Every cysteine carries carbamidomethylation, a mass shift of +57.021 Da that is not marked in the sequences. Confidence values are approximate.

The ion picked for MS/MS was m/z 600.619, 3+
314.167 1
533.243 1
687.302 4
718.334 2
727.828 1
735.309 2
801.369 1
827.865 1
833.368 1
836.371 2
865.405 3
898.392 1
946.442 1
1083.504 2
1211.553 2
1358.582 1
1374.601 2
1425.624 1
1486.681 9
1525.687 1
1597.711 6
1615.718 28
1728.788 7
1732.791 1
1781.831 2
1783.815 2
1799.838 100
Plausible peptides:
1. ALELFELIDENEAAGK + a calcium ion in place of two protons (+37.947 Da) (site open) | good, 90%
Precursor neutral mass: 1798.835 Da
Explained peaks: y7+ at 718.334 | y8+ at 833.368 | y9+ at 946.442 | y12++ at 687.302 | y13+ at 1486.681 | y14+ at 1615.718 | y15+ at 1728.788 | b3+ at 314.167 | b10+ at 1211.553 | b13+ at 1525.687 | y14-H2O+ at 1597.711 | b7-H2O+ at 836.371 | precursor+ at 1799.838

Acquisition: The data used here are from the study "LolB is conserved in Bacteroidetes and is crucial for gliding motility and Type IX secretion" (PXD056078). The biological material was derived from Flavobacterium johnsoniae. The digest was prepared with trypsin. Measurements were performed with timsTOF Pro as the instrument.